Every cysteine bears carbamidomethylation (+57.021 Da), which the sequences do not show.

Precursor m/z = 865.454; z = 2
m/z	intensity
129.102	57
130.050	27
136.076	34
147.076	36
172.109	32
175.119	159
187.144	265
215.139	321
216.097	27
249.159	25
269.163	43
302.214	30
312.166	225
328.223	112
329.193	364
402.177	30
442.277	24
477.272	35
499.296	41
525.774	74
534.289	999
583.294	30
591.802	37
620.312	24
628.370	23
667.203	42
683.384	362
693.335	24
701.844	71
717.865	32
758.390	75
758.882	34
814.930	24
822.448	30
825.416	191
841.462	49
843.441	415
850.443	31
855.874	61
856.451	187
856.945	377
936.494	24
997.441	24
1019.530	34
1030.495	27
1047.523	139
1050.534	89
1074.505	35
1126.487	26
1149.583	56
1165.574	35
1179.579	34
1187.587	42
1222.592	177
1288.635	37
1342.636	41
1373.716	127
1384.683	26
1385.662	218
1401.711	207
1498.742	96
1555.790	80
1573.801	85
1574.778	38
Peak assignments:
y1 +R: 175.119
y3 +PG: 329.193
y4 +I: 442.277
y5 +G: 499.296
y7 +PS: 683.384
y9 2+ +NR: 477.272
y10 2+ +N: 534.289
y11 2+ +D: 591.802
y12 2+ +G: 620.312
y13 2+ +Y: 701.844
y14 2+ +I: 758.390
y15 2+ +I: 814.930
b2 +TI: 215.139
b3 +I: 328.223
b9: 1047.523
b12 +PSG: 1288.635
b13 +I: 1401.711
b15 +PG: 1555.790
y3-NH3: 312.166
y9-NH3: 936.494
y10-NH3: 1050.534
y10-NH3 2+: 525.774
y11-NH3: 1165.574
y11-NH3 2+: 583.294
y12-NH3: 1222.592
y13-NH3: 1385.662
y13-NH3 2+: 693.335
b9-NH3: 1030.495
b13-NH3: 1384.683
a2: 187.144
a9: 1019.530
a13: 1373.716
p-H2O 2+: 856.451
p-NH3 2+: 856.945
immonium Y: 136.076
Sequence: TIIYGDNNRPSGIPGR
How sure: 99%
Mods: none | Molecular formula: C74H120N24O24 | Monoisotopic mass: 1728.8907 Da | Bonds covered: 12 of 15 | Order not fixed by the main ion series: N8-R9, P10-S11, P14-G15

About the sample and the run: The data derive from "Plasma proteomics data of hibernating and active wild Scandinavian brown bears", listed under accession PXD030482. The biological material was derived from Ursus arctos arctos. Experimental condition: material: blood plasma (EDTA); extract: 50K MWCO filter permeate. Protein digestion was performed with trypsin. Fragment spectra were generated by HCD and measured on Q Exactive HF.